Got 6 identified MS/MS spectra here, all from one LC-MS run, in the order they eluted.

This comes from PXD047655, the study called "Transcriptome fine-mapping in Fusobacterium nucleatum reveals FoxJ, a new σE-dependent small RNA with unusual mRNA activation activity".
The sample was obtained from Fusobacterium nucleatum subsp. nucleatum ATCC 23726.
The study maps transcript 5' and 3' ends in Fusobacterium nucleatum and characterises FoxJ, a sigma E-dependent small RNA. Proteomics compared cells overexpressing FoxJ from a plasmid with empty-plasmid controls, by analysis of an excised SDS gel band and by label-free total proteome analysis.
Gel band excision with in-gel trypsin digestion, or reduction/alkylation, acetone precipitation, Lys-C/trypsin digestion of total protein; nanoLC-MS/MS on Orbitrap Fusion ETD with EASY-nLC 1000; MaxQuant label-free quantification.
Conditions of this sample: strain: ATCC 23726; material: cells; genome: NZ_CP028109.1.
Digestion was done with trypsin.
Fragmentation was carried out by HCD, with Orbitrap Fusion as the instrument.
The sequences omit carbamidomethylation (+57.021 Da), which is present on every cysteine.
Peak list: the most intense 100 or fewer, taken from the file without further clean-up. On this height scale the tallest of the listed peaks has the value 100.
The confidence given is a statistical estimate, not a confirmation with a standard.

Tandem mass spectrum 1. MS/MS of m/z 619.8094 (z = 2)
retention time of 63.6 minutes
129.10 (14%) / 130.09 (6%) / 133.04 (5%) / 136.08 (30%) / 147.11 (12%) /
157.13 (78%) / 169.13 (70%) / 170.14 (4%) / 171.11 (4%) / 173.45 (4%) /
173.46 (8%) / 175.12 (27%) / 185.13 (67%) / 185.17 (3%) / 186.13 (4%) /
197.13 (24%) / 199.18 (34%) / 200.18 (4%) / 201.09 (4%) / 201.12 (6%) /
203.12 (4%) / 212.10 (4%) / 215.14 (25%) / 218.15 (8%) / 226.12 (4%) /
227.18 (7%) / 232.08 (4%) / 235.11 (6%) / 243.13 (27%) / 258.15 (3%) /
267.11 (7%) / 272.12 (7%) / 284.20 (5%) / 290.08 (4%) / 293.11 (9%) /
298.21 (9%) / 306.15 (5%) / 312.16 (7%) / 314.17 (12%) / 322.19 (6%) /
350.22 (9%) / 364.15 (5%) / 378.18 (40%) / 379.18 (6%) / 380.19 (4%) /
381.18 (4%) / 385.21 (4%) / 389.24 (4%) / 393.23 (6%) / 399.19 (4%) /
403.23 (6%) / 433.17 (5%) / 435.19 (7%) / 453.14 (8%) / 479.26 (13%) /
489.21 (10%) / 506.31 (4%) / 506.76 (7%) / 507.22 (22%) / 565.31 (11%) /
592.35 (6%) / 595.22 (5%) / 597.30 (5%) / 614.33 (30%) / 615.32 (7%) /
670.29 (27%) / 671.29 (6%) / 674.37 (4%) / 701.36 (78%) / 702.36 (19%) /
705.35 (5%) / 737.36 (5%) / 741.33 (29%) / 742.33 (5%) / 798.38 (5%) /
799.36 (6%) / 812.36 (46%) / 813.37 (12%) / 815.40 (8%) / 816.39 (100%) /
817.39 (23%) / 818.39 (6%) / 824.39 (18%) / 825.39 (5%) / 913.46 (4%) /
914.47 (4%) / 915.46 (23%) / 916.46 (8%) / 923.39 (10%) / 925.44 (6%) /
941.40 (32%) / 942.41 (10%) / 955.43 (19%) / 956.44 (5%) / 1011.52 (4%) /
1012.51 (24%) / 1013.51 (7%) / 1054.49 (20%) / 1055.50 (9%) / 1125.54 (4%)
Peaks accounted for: y1-H2O 129.10, y1-NH3 130.09, immonium C(cam) 133.04, immonium Y 136.08, y1 147.11, a2 157.13, b2 185.13, b2 iso1 186.13, y2-NH3 201.12, y2 218.15, int. EAA 272.12, b3 298.21, int. AAY 306.15, int. IEA 314.17, int. AYE 364.15, y3 378.18, y3 iso1 379.18, int. IEAA 385.21, int. EAAY 435.19, int. YEC 453.14, y4-H2O 489.21, y4 507.22, y5 670.29, y5 iso1 671.29, y6 741.33, y6 iso1 742.33, y7 812.36, y7 iso1 813.37, y8-H2O 923.39, y8 941.40, y8 iso1 942.41, y9 1054.49, y9 iso1 1055.50
Proposed sequence: AIIEAAYECAK, 0.99
Chemical formula: C54H87N13O18S
Monoisotopic mass: 1237.6013 Da
Source protein: Pyruvate, phosphate dikinase (ppdK, D5RDT8)

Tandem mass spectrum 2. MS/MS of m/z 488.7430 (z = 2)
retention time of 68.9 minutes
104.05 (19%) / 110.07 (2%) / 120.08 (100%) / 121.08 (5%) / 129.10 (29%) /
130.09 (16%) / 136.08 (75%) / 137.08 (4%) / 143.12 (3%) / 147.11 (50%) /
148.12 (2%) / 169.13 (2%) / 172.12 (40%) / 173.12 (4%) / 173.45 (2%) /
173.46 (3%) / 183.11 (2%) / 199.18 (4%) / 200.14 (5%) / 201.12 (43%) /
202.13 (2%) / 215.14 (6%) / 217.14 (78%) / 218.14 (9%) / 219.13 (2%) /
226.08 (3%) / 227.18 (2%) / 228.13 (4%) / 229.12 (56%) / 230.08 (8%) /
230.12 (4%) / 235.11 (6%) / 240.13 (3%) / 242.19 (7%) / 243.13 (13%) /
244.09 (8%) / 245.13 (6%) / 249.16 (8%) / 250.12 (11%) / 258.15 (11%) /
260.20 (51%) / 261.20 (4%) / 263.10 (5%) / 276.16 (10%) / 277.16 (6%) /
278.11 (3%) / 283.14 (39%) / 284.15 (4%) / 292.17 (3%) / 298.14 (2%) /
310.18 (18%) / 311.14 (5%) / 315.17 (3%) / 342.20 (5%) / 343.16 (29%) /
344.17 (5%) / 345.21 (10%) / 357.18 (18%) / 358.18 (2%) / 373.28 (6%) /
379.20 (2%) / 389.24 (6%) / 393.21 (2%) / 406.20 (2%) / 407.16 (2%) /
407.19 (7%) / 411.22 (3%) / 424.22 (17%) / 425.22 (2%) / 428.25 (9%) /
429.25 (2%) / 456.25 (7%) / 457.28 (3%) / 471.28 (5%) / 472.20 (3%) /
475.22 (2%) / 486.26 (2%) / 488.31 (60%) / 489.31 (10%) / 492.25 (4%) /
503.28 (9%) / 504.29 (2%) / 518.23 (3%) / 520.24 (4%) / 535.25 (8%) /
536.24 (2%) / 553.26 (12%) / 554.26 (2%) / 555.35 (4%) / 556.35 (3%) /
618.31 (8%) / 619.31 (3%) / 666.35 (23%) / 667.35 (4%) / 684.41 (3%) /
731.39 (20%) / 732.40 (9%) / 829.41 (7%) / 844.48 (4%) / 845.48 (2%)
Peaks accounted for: immonium F 120.08, immonium F iso1 121.08, y1-H2O 129.10, y1-NH3 130.09, immonium Y 136.08, immonium Y iso1 137.08, y1 147.11, y1 iso1 148.12, a2 283.14, a2 iso1 284.15, y2-H2O 292.17, y2 310.18, b2 311.14, int. LEN 357.18, int. LEN iso1 358.18, y6-H2O++ 406.20, int. ENY 407.16, y3-NH3 407.19, b3 424.22, b3 iso1 425.22, int. YLEN 520.24, b4-H2O 535.25, y4-NH3 536.24, b4 553.26, b4 iso1 554.26, y5 666.35, y5 iso1 667.35, y6 829.41
Proposed sequence: FYLENYK, 0.95
Chemical formula: C48H65N9O13
Monoisotopic mass: 975.4702 Da
Source protein: Tetratricopeptide repeat protein (HMPREF0397_1322, D5RDN7)
Probably co-isolated: MILDNIEK (2+, m/z 488.26): b2 245.13, y2 276.16, y3 389.24, y4 503.28, y5 618.31, y6 731.39, y7 844.48

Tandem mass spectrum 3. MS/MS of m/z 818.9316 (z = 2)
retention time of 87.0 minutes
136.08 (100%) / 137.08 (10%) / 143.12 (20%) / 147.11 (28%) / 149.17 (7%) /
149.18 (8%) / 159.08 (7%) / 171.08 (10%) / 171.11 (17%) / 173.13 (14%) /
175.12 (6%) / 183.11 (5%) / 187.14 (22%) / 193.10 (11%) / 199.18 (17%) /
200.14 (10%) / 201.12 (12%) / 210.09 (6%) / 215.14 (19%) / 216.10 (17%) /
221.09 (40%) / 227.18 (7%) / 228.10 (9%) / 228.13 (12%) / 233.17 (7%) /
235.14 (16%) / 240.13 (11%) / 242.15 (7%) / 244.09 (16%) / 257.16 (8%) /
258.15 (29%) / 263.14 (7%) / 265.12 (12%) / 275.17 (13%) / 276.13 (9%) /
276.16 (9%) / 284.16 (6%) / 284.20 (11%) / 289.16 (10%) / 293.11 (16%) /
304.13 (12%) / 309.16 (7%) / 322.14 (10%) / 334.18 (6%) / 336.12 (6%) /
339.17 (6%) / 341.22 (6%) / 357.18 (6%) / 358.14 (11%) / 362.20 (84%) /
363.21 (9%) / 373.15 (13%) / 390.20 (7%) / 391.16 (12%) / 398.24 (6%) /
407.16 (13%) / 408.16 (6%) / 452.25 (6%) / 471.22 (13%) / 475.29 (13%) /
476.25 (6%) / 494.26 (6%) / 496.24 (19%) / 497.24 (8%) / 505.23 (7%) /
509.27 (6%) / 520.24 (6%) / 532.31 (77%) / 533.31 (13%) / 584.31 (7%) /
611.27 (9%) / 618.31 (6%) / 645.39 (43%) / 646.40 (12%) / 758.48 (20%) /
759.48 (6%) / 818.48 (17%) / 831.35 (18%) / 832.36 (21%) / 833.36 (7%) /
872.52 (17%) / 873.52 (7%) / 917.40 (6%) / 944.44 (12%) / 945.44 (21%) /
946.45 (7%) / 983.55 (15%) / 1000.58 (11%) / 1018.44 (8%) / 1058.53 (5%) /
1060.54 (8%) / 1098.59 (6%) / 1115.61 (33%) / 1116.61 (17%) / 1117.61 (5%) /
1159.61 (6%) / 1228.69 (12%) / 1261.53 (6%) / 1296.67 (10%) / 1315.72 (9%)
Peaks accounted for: immonium Y 136.08, immonium Y iso1 137.08, int. LG-CO 143.12, y1 147.11, int. GT 159.08, int. LG 171.11, int. SL-CO 173.13, int. SL-H2O 183.11, a2 193.10, int. LL-CO 199.18, int. NL-CO 200.14, int. SL 201.12, int. SQ 216.10, b2 221.09, int. LL 227.18, int. NL 228.13, int. DQ 244.09, y2-H2O 257.16, y2-NH3 258.15, y2 275.17, int. LLG 284.20, b3-H2O 304.13, b3 322.14, int. NLL 341.22, int. LDQ 357.18, int. DQN 358.14, y3 362.20, y3 iso1 363.21, b4-H2O 391.16, int. NLLG 398.24, int. LDQN 471.22, y4 475.29, y5 532.31, y5 iso1 533.31, y6 645.39, y6 iso1 646.40, y7 758.48, y7 iso1 759.48, y8 872.52, y8 iso1 873.52, y9-NH3 983.55, y9 1000.58, y10-NH3 1098.59, y10 1115.61, y10 iso1 1116.61, y10 iso2 1117.61, y11 1228.69, y12 1315.72
Proposed sequence: YGTSLDQNLLGISQK, 0.99
Chemical formula: C71H117N19O25
Monoisotopic mass: 1635.8468 Da
Source protein: SH3b domain-containing protein (HMPREF0397_0745, D5RC10)

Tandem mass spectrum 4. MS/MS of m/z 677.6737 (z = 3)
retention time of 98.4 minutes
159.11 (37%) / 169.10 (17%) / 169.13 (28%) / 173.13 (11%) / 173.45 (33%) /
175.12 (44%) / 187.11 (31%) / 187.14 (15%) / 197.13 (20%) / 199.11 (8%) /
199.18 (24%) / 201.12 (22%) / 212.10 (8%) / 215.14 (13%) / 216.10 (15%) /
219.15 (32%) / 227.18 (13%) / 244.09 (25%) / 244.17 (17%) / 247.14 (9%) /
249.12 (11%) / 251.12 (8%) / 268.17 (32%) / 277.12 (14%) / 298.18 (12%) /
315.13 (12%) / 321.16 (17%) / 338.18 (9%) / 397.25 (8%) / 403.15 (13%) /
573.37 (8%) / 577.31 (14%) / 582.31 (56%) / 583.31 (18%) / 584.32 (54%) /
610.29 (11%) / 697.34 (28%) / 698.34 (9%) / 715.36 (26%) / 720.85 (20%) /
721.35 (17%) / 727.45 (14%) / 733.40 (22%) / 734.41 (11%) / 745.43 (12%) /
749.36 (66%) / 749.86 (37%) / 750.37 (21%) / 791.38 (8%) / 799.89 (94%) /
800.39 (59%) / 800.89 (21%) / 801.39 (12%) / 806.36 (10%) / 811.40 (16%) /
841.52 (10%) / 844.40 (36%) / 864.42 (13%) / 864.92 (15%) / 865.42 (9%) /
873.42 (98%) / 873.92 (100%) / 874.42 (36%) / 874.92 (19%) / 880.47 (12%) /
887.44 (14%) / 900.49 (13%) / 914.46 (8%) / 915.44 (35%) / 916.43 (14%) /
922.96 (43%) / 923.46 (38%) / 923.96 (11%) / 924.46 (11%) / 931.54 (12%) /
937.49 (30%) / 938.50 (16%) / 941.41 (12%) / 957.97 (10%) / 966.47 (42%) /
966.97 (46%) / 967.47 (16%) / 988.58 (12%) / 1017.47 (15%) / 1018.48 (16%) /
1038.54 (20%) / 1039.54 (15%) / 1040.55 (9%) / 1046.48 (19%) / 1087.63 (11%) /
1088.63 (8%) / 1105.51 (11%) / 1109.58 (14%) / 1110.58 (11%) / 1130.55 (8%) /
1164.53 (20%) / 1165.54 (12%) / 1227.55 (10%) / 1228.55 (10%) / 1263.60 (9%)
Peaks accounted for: a2 159.11, b2-H2O 169.10, int. PV-CO 169.13, y1 175.12, b2 187.11, int. PV 197.13, int. VF-CO 219.15, int. VF 247.14, int. FT 249.12, b3-H2O 268.17, y2-NH3 321.16, y2 338.18, y4 582.31, y4 iso1 583.31, y5 697.34, y5 iso1 698.34, y11++ 720.85, y11++ iso1 721.35, y12++ 749.36, y12++ iso1 749.86, y12++ iso2 750.37, y13-NH3++ 791.38, y13++ 799.89, y13++ iso1 800.39, y13++ iso2 800.89, y13++ iso3 801.39, y14-H2O++ 864.42, y14-H2O++ iso1 864.92, y14-H2O++ iso2 865.42, y14++ 873.42, y14++ iso1 873.92, y14++ iso2 874.42, y14++ iso3 874.92, y15++ 922.96, y15++ iso1 923.46, y15++ iso2 923.96, y15++ iso3 924.46, y7 941.41, y16-NH3++ 957.97, y16++ 966.47, y16++ iso1 966.97, y16++ iso2 967.47, y9-NH3 1227.55, y9-NH3 iso1 1228.55
Proposed sequence: VSVFTGPVFREDDMIYR, 0.99
Chemical formula: C92H139N23O27S
Monoisotopic mass: 2029.9931 Da
Source protein: Serine protease (HMPREF0397_1737, D5REV2)

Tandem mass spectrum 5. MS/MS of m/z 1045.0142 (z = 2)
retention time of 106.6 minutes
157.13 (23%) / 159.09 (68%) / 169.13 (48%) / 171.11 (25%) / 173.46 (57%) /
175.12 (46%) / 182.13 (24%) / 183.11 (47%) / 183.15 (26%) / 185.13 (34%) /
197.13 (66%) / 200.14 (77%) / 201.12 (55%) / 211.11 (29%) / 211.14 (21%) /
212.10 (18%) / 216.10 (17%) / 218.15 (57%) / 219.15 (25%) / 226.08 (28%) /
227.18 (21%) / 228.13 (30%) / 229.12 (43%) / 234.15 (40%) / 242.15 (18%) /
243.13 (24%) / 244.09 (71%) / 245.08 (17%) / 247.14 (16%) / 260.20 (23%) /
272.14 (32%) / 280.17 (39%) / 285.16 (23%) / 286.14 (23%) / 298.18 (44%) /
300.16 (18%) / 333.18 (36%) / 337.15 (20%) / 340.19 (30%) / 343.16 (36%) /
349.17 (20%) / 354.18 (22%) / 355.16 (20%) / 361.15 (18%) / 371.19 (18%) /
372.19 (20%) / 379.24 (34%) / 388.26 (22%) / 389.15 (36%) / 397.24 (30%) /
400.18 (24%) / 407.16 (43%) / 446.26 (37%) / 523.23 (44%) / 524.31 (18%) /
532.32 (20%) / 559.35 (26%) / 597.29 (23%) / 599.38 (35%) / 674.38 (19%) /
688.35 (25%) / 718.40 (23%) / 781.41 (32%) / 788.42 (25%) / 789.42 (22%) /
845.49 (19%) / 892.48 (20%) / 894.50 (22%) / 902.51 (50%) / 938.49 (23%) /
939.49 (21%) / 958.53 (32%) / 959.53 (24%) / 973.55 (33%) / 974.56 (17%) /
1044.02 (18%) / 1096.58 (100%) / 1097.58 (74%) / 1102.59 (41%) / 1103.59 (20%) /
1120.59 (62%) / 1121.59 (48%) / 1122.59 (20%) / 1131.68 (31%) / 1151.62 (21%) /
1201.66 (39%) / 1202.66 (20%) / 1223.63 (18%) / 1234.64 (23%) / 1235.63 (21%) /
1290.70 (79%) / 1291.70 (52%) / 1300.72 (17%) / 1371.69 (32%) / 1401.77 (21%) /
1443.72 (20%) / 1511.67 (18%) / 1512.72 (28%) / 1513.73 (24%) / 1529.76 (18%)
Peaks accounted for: a2 216.10, b2-H2O 226.08, b2 244.09, b3-H2O 389.15, b3 407.16, y4 524.31, y7 781.41, y8 894.50, y10-H2O 1102.59, y10-H2O iso1 1103.59, y10 1120.59, y10 iso1 1121.59, y10 iso2 1122.59, y11 1234.64, y11 iso1 1235.63
Proposed sequence: ENYYVSVNPEIGAELTYK, 0.90
Chemical formula: C95H141N21O32
Monoisotopic mass: 2088.0052 Da
Source protein: Autotransporter beta-domain protein (HMPREF0397_1283, D5RDJ8)

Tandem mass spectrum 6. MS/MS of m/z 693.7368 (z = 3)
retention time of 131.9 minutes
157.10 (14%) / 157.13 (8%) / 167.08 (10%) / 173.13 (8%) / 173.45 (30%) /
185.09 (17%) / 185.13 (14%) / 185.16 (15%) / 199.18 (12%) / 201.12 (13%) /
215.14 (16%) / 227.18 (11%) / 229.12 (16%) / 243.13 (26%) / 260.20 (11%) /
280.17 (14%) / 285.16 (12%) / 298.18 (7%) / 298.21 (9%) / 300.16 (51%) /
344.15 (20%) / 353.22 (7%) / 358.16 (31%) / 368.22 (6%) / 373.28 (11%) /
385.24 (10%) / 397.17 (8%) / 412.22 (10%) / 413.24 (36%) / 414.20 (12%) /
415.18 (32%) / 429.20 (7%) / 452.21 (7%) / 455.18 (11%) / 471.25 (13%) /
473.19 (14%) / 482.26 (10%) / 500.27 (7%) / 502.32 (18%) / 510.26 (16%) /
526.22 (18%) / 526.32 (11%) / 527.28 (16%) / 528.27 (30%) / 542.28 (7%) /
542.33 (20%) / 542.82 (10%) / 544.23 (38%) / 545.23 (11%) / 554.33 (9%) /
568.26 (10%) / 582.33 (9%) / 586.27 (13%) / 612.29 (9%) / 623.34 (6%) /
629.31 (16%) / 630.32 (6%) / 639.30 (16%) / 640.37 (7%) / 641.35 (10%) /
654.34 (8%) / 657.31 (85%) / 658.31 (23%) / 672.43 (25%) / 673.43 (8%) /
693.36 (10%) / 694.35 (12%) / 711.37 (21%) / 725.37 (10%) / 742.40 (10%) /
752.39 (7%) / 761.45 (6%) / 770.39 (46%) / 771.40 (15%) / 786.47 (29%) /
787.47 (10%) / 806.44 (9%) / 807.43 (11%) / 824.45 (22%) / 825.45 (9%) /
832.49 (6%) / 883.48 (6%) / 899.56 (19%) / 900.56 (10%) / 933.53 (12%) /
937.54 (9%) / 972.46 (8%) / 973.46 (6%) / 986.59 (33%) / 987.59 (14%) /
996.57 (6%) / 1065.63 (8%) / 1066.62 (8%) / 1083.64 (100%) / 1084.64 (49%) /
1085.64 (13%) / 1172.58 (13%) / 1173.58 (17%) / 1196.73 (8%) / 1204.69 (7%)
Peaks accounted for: a2 215.14, b2 243.13, y2 260.20, int. LPS-H2O 280.17, int. LNG 285.16, int. LPS 298.18, int. AII 298.21, int. LDA 300.16, int. DLD 344.15, b3 358.16, y3 373.28, int. PSLN 412.22, int. LDAI 413.24, int. NGLE 414.20, int. DLDA 415.18, b4 471.25, int. EDLD 473.19, y4 502.32, y10++ 542.33, y10++ iso1 542.82, b5-H2O 568.26, int. PSLNGL 582.33, b5 586.27, a6 629.31, a6 iso1 630.32, b6-H2O 639.30, b6 657.31, b6 iso1 658.31, y6 672.43, y6 iso1 673.43, a7 742.40, b7-H2O 752.39, b7 770.39, b7 iso1 771.40, y7 786.47, y7 iso1 787.47, b8 883.48, y8 899.56, y8 iso1 900.56, y9 986.59, y9 iso1 987.59, y10-H2O 1065.63, y10-NH3 1066.62, y10 1083.64, y10 iso1 1084.64, y10 iso2 1085.64, y11 1196.73
Proposed sequence: IEDLDAIILPSLNGLELIK, 0.99
Chemical formula: C95H163N21O30
Monoisotopic mass: 2078.1875 Da
Source protein: Sigma-54 interaction domain protein (atoC, D5RBS7)